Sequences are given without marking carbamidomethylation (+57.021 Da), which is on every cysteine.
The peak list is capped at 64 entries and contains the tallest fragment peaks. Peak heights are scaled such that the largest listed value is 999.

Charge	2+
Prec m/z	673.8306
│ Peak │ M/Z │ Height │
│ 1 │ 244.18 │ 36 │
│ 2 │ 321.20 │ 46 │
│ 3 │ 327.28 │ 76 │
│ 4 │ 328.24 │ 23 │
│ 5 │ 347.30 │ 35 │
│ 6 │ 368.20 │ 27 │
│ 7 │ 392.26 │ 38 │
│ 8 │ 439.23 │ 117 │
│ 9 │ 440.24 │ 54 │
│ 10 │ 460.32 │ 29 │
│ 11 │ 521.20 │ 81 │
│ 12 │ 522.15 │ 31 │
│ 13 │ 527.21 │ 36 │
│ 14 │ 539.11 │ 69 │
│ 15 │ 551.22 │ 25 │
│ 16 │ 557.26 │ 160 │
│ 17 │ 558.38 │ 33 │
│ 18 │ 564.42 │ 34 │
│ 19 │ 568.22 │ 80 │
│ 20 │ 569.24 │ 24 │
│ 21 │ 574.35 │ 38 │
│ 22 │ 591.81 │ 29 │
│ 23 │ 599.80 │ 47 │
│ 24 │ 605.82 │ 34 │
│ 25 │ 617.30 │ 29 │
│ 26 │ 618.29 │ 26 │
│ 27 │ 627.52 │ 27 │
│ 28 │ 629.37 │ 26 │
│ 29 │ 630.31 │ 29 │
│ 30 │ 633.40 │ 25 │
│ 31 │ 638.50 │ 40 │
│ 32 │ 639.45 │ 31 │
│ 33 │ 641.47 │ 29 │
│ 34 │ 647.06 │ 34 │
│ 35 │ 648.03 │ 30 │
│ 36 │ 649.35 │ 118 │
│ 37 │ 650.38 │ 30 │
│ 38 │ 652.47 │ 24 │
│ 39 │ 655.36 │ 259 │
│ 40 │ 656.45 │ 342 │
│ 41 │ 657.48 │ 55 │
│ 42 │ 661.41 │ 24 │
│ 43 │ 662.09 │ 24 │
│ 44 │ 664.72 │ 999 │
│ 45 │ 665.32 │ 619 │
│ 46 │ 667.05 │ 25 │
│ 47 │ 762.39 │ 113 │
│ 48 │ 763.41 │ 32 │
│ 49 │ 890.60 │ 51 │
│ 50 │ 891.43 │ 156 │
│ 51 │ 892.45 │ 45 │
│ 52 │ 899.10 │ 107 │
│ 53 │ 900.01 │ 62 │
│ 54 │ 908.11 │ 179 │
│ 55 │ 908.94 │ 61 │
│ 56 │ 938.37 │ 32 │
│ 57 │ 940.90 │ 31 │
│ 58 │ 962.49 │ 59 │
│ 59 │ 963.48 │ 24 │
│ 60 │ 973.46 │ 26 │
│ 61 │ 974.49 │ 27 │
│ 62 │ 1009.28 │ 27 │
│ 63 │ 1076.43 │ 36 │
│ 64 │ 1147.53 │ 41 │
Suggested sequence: QAANAELQEASSK
Estimated probability: 0.99
Mods: none | Chemical formula: C54H91N17O23 | Precursor mass error: -0.5 ppm | Explained intensity: 44% | Backbone bonds with an ion: 9 of 12 | Stretches of unproven order: Q1-A2, S11-K13
Fragment ions:
- 321.20: y3
- 368.20: b4-NH3
- 392.26: y4
- 439.23: b5-NH3
- 521.20: y5
- 522.15: y5 isotope
- 557.26: a6
- 568.22: b6-NH3
- 569.24: b6-NH3 isotope
- 649.35: y6
- 650.38: y6 isotope
- 664.72: prec-H2O 2+
- 762.39: y7
- 763.41: y7 isotope
- 891.43: y8
- 892.45: y8 isotope
- 938.37: b9-NH3
- 962.49: y9
- 963.48: y9 isotope
- 1076.43: y10
- 1147.53: y11

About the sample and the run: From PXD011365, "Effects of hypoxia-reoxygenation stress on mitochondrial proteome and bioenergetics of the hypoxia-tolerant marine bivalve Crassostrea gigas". The sample material stems from Magallana gigas. Experimental condition: material: gill mitochondria; extract: phosphoprotein-enriched mitochondrial proteins. Proteins were cut into peptides with trypsin. Fragments were measured at unit resolution, so match them within 0.5 m/z.